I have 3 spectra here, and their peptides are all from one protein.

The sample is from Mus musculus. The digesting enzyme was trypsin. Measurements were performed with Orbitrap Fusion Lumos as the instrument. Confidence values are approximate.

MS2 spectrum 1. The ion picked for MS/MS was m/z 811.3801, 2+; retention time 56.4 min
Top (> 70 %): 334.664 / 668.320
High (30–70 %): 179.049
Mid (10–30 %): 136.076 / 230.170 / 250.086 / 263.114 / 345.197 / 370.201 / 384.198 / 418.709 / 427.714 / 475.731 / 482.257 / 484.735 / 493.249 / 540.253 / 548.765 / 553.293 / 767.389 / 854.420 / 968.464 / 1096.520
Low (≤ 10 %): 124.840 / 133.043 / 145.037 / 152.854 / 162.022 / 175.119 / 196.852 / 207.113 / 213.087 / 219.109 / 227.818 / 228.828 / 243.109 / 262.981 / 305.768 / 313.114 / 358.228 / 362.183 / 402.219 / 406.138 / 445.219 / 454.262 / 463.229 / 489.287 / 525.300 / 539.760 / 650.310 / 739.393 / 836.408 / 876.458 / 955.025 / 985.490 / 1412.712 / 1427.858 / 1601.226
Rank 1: (+229.16)-DHADVSNQLYAC(+57.02) (very strong)
Assignments:
668.320: b4
179.049: y1
484.735: b7++
418.709: b6-H2O++
767.389: b5
136.076: imm(Y)
427.714: b6++
482.257: b2
250.086: y2
968.464: b7
548.765: b8++
475.731: b7-H2O++
230.170: intact tag
345.197: b1
553.293: b3
1096.520: b8
540.253: b8-NH3++
854.420: b6
739.393: a5
836.408: b6-H2O
454.262: a2
133.043: imm(C(cam))
525.300: a3
650.310: b4-H2O
539.760: b8-H2O++
243.109: internal-NQ

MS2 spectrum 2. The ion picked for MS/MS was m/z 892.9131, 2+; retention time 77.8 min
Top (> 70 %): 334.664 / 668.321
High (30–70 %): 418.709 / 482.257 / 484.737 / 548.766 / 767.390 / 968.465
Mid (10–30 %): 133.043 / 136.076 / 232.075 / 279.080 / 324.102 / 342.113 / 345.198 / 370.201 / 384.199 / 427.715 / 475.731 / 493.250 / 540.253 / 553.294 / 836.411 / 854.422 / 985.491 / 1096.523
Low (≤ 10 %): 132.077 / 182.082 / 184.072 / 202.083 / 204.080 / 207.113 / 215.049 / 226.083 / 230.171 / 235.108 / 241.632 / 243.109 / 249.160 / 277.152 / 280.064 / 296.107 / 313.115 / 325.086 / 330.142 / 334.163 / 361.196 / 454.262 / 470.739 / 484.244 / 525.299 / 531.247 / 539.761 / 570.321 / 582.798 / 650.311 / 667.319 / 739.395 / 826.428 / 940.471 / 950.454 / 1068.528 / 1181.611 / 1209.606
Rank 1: (+229.16)-DHADVSNQLYAC(+57.02)Y (very strong)
Assignments:
668.321: b4
767.390: b5
484.737: b7++
548.766: b8++
482.257: b2
418.709: b6-H2O++
968.465: b7
345.198: b1
136.076: imm(Y)
475.731: b7-H2O++
427.715: b6++
553.294: b3
133.043: imm(C(cam))
342.113: y2
540.253: b8-NH3++
1096.523: b8
324.102: y2-H2O
854.422: b6
836.411: b6-H2O
232.075: internal-AC(+57.02)
454.262: a2
230.171: intact tag
202.083: internal-SN
950.454: b7-H2O
739.395: a5
525.299: a3
204.080: internal-AC(+57.02)-CO
243.109: internal-NQ
539.761: b8-H2O++
207.113: internal-YA-CO
1068.528: a8
182.082: y1
650.311: b4-H2O
330.142: internal-SNQ
184.072: internal-SN-H2O
940.471: a7
1209.606: b9
1181.611: a9
235.108: internal-YA
826.428: a6

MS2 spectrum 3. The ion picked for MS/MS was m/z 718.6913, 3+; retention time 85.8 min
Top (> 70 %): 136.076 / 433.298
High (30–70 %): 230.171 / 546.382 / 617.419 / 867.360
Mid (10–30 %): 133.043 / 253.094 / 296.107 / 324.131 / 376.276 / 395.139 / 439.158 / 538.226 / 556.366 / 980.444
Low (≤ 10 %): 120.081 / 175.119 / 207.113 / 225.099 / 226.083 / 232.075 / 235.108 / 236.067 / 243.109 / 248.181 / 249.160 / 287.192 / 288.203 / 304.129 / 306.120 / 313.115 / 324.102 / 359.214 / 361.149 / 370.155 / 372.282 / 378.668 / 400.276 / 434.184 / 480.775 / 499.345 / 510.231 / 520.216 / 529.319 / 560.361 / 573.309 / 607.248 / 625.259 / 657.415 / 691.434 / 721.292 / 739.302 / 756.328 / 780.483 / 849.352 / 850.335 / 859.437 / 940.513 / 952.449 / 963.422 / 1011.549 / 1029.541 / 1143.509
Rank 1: DHADVSNQLYAC(+57.02)YAIGK(+229.16) (very strong)
Assignments:
433.298: y2
136.076: imm(Y)
230.171: intact tag
546.382: y3
867.360: b8
617.419: y4
376.276: y1
439.158: b4
538.226: b5
980.444: b9
253.094: b2
395.139: internal-YAC(+57.02)
133.043: imm(C(cam))
296.107: internal-C(+57.02)Y-CO
324.131: b3
780.483: y5
739.302: b7
607.248: b6-H2O
625.259: b6
304.129: b6-H2O++
434.184: b8++
510.231: a5
232.075: internal-AC(+57.02)
207.113: internal-YA-CO
235.108: internal-YA
940.513: y6
721.292: b7-H2O
361.149: b7-H2O++
1011.549: y7
324.102: internal-C(+57.02)Y
850.335: b8-NH3
963.422: b9-NH3
370.155: b7++
849.352: b8-H2O
1143.509: b10
952.449: a9
306.120: b3-H2O
243.109: internal-NQ
225.099: a2
520.216: b5-H2O

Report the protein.
V-type proton ATPase subunit B, brain isoform (Atp6v1b2, P62814).

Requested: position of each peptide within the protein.
DHADVSNQLYAC (414-425), DHADVSNQLYACY (414-426), DHADVSNQLYACYAIGK (414-430).

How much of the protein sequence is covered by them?
The coverage comes to 17 of 511 residues, or 3%.